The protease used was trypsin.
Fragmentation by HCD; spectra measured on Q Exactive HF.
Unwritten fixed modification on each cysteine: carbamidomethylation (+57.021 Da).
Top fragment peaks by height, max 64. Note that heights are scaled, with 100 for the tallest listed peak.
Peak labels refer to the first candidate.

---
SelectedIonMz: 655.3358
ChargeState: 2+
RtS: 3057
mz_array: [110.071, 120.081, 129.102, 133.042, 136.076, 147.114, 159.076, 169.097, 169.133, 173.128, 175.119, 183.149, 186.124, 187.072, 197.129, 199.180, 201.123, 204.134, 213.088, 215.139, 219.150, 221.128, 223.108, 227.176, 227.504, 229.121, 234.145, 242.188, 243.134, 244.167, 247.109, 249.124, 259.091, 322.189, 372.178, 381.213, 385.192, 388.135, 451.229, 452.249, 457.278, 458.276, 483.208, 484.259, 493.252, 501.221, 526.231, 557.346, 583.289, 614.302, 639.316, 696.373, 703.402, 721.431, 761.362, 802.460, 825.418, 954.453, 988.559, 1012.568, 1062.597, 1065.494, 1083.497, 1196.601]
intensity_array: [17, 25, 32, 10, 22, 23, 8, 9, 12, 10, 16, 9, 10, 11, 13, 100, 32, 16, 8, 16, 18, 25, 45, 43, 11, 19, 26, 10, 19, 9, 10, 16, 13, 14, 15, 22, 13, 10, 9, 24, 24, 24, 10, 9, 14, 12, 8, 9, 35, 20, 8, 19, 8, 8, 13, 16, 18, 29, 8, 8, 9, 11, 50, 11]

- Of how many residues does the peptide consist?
  The peptide is 11 residues long.

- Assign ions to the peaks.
  120.081	immonium F
129.102	y1-H2O
147.114	y1
199.180	a2
227.176	b2
234.145	y2
372.178	LEE internal
381.213	y3
388.135	EEE internal
452.249	y4
501.221	LEEE internal
583.289	y5
614.302	b5
696.373	y6
825.418	y7
954.453	y8
1065.494	y9-H2O
1083.497	y9
1196.601	y10

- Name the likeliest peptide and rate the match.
  LLEEEIMAFSK, probability 99%

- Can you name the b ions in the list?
  b2 and b5.

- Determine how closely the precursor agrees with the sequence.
  The calculated m/z is 655.3390, so the error is -5.0 ppm.

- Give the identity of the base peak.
  mz=199.180; ion=a2; description=the first 2 residues (LL), charge 1+, minus CO

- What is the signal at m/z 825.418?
  m/z 825.418 is assigned as y7, that is, the last 7 residues (EIMAFSK), charge 1+.